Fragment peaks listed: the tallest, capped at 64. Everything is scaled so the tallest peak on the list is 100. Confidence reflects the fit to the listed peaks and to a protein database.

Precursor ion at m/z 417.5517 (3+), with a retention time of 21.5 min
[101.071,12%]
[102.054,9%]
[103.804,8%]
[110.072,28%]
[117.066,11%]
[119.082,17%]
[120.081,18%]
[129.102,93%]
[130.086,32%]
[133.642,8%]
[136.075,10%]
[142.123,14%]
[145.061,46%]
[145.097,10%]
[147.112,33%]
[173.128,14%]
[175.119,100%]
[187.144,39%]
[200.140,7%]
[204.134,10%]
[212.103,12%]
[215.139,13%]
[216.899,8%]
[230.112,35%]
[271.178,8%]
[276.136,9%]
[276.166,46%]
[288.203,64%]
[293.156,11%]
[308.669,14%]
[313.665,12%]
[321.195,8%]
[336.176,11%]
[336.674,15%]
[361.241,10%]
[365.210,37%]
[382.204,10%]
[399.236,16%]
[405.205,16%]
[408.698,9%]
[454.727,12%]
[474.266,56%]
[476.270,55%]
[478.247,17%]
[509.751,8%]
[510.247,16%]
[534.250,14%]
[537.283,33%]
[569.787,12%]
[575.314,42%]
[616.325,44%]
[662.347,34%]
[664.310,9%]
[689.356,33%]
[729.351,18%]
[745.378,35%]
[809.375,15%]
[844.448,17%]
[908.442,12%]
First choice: LTQVM(ox)KEETR
Reliability: 0.99
Source protein: RAD50-interacting protein 1 (RINT1, Q6NUQ1) | Taxon: Homo sapiens
Annotation:
[101.071,12%] immonium Q
[102.054,9%] immonium E
[103.804,8%] ?
[110.072,28%] ?
[117.066,11%] ?
[119.082,17%] ?
[120.081,18%] ?
[129.102,93%] ?
[130.086,32%] ?
[133.642,8%] ?
[136.075,10%] ?
[142.123,14%] ?
[145.061,46%] ?
[145.097,10%] ?
[147.112,33%] ?
[173.128,14%] ?
[175.119,100%] y(1)
[187.144,39%] a(2)
[200.140,7%] ?
[204.134,10%] ?
[212.103,12%] ?
[215.139,13%] b(2)
[216.899,8%] ?
[230.112,35%] ?
[271.178,8%] ?
[276.136,9%] ?
[276.166,46%] y(2)
[288.203,64%] ?
[293.156,11%] ?
[308.669,14%] ?
[313.665,12%] ?
[321.195,8%] ?
[336.176,11%] ?
[336.674,15%] ?
[361.241,10%] ?
[365.210,37%] ?
[382.204,10%] ?
[399.236,16%] ?
[405.205,16%] y(3)
[408.698,9%] ?
[454.727,12%] y(7)++
[474.266,56%] ?
[476.270,55%] ?
[478.247,17%] ?
[509.751,8%] y(8)-H2O++
[510.247,16%] y(8)-NH3++
[534.250,14%] y(4)
[537.283,33%] ?
[569.787,12%] ?
[575.314,42%] ?
[616.325,44%] ?
[662.347,34%] y(5)
[664.310,9%] ?
[689.356,33%] ?
[729.351,18%] ?
[745.378,35%] y(6)-CH4SO
[809.375,15%] y(6)
[844.448,17%] y(7)-CH4SO
[908.442,12%] y(7)

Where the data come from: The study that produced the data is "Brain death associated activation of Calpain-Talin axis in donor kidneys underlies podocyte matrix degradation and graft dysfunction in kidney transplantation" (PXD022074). The sample derives from Homo sapiens. Recorded for this sample: run type: fraction series; material: kidney cortex biopsy, pooled; fraction: gel slice 09. The protease used was trypsin. MS instrument: Q Exactive HF.